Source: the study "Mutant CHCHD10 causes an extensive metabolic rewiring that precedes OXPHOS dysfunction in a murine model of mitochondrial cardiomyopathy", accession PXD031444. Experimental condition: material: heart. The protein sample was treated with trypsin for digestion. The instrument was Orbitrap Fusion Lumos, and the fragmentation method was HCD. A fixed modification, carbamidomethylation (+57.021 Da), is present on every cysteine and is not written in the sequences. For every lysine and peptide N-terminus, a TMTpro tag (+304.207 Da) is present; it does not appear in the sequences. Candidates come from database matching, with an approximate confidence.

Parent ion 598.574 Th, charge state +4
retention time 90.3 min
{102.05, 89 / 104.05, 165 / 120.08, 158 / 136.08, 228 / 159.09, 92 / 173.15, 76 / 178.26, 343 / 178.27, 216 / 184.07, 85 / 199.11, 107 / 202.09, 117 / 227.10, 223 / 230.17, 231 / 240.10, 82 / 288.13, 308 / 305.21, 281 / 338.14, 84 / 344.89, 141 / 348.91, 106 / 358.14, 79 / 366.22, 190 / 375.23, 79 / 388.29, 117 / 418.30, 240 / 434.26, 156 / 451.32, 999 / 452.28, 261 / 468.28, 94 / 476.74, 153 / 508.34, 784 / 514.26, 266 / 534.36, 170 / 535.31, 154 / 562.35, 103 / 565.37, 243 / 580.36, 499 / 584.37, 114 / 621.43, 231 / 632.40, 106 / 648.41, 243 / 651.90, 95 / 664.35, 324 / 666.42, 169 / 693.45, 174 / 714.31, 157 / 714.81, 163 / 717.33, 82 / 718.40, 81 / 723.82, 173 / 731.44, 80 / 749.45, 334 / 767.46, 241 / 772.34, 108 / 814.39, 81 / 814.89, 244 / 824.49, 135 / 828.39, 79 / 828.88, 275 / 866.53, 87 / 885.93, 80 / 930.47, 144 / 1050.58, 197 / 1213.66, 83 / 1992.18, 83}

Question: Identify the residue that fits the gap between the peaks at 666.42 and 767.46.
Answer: The spacing comes out at 101.04. That corresponds to threonine (T), residue mass 101.05.

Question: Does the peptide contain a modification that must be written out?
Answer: No, none.

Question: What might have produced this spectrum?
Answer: FLTTVSMEQPEMLEK (firm)

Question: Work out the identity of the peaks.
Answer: [(102.05, "Imm-E"), (104.05, "Imm-M"), (120.08, "Imm-F"), (305.21, "tag ion"), (358.14, "internal-PEM"), (451.32, "y1"), (452.28, "b1"), (562.35, "y2-H2O"), (565.37, "b2"), (580.36, "y2"), (648.41, "b3-H2O"), (666.42, "b3"), (693.45, "y3"), (749.45, "b4-H2O"), (767.46, "b4"), (824.49, "y4"), (866.53, "b5"), (1050.58, "y6"), (1213.66, "b8")]